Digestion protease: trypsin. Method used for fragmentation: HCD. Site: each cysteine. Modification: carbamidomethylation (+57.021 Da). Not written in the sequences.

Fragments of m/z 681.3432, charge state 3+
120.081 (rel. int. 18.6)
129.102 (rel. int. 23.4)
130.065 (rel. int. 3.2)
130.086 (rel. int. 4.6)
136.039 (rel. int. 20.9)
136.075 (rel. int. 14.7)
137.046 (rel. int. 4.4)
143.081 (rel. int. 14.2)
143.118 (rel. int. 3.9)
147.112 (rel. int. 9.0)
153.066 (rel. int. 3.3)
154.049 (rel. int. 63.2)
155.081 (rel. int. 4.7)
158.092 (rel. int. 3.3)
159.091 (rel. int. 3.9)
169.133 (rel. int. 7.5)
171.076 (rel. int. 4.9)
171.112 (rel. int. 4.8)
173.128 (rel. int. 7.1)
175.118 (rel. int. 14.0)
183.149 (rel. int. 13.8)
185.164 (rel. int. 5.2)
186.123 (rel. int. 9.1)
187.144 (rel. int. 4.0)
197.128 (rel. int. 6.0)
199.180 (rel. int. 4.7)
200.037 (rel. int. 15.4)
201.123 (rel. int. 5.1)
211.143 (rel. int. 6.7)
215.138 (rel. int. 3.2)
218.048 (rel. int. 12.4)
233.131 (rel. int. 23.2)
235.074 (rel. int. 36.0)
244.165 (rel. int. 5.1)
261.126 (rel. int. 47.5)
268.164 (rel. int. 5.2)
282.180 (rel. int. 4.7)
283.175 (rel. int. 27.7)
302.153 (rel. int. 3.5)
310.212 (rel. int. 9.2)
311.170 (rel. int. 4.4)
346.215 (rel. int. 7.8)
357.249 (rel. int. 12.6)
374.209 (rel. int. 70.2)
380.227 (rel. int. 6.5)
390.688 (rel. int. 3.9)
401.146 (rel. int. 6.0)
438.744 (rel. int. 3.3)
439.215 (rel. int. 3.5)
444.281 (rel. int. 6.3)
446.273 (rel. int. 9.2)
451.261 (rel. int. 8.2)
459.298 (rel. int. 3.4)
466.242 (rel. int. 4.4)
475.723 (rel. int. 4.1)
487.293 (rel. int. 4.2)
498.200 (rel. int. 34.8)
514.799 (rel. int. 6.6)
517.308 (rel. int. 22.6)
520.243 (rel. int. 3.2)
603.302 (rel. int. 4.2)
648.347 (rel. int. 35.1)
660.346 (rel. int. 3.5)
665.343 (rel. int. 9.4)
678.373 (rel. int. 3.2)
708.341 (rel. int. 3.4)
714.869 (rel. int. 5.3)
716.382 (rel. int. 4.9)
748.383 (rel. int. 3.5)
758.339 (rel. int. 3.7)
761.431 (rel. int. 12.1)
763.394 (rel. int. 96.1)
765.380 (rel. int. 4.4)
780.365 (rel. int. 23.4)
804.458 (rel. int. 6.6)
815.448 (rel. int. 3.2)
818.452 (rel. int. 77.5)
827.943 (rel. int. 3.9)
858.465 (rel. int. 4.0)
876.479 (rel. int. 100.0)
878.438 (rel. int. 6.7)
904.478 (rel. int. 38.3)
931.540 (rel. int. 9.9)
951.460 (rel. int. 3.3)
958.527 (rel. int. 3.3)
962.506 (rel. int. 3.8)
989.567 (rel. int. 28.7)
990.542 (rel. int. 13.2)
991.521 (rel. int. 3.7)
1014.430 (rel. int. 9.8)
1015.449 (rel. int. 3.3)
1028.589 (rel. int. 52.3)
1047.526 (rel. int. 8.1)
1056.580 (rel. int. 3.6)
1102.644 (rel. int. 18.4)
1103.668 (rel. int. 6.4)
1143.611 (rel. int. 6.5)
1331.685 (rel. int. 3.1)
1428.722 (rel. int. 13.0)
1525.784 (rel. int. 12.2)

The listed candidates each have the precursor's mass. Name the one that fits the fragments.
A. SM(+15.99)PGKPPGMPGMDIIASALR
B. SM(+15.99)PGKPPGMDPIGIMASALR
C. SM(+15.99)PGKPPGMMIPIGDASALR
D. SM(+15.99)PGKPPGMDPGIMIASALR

Option B. Matched b and y fragment ions: 11 for A, 18 for B, 11 for C and 16 for D.

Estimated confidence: 99%
Peaks accounted for: 158.092 y(1)-NH3; 171.076 b(2)-CH4SO; 175.118 y(1); 235.074 b(2); 268.164 internal-PIG; 283.175 internal-PGK; 302.153 internal-GIM; 380.227 internal-PGKP; 401.146 internal-PGMD; 446.273 y(4); 498.200 internal-PPGMD; 514.799 y(10)++; 517.308 y(5); 648.347 y(6); 714.869 y(14)++; 761.431 y(7); 763.394 y(15)++; 818.452 y(8); 904.478 y(18)++; 931.540 y(9); 1014.430 b(10); 1028.589 y(10); 1143.611 y(11); 1331.685 y(13); 1428.722 y(14); 1525.784 y(15)